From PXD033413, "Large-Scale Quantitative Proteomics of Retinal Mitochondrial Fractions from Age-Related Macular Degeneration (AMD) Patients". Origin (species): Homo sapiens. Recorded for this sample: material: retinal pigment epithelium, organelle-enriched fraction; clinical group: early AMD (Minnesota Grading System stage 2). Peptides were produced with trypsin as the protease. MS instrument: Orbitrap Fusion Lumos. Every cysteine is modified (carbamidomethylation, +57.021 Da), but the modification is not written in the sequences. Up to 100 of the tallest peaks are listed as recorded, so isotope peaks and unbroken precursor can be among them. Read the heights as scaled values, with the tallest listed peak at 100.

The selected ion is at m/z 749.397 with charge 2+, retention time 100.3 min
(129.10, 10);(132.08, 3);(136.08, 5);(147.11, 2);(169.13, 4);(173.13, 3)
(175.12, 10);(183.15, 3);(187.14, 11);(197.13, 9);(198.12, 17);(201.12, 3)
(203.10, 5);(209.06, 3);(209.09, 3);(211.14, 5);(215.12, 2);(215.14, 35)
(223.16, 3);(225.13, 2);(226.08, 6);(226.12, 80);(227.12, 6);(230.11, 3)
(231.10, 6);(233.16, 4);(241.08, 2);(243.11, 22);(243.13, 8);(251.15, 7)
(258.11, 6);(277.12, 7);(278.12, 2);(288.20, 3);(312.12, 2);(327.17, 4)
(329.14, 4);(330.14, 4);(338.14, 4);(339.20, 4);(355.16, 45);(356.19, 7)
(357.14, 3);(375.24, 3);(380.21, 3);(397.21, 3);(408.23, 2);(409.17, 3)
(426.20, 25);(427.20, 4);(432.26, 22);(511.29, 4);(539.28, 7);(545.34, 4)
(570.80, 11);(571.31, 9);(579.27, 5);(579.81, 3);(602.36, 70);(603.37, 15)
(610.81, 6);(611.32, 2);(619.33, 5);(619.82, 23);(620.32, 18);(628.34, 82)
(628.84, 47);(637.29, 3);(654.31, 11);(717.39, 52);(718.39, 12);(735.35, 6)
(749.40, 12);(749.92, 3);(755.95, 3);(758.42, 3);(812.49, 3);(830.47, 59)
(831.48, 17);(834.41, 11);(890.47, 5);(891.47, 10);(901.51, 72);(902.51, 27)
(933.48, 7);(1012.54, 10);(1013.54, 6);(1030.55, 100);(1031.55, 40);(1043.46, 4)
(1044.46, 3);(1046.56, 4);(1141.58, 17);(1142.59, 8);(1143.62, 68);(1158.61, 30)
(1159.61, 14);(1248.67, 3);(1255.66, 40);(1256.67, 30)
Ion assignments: y1 +R = 175.12 | y2 +L = 288.20 | y3 +S = 375.24 | y4 +G = 432.26 | y5 +L = 545.34 | y6 +G = 602.36 | y7 +D = 717.39 | y8 +L = 830.47 | y9 +A = 901.51 | y10 +E = 1030.55 | y11 +Q = 1158.61 | y11^2 = 579.81 | y12 +P = 1255.66 | y12^2 = 628.34 | b2 +EL = 243.13 | y10-H2O = 1012.54 | y11-NH3 = 1141.58 | y11-H2O^2 = 570.80 | y12-H2O^2 = 619.33 | y12-NH3^2 = 619.82 | b2-H2O = 225.13 | b5-H2O = 579.27 | a2 = 215.14 | prec^2 = 749.40 | int(SL-CO) = 173.13 | int(LP-CO) = 183.15 | int(PQ-CO) = 198.12 | int(SL) = 201.12 | int(LP) = 211.14 | int(PQ) = 226.12 | int(QE-CO) = 230.11 | int(QE) = 258.11 | int(QEA) = 329.14 | int(LPQ) = 339.20 | int(PQE) = 355.16 | int(PQEA) = 426.20 | int(PQEAL) = 539.28 | int(PQEALD) = 654.31 | int(PQ)+i = 227.12 | int(PQEA)+i = 427.20 | y11-H2O^2+i = 571.31 | y6+i = 603.37 | y12-NH3^2+i = 620.32 | y12^2+i = 628.84 | y7+i = 718.39 | y8+i = 831.48 | y9+i = 902.51 | y10-H2O+i = 1013.54 | y10+i = 1031.55 | y11-NH3+i = 1142.59 | y11+i = 1159.61 | y12+i = 1256.67
Best match: ELPQEALDGLGSLR
Match confidence: high, 99%
Mods: none
Formula: C64H108N18O23
Monoisotopic mass: 1496.7835 Da
Intensity explained: 79%
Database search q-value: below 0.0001
Organism: Homo sapiens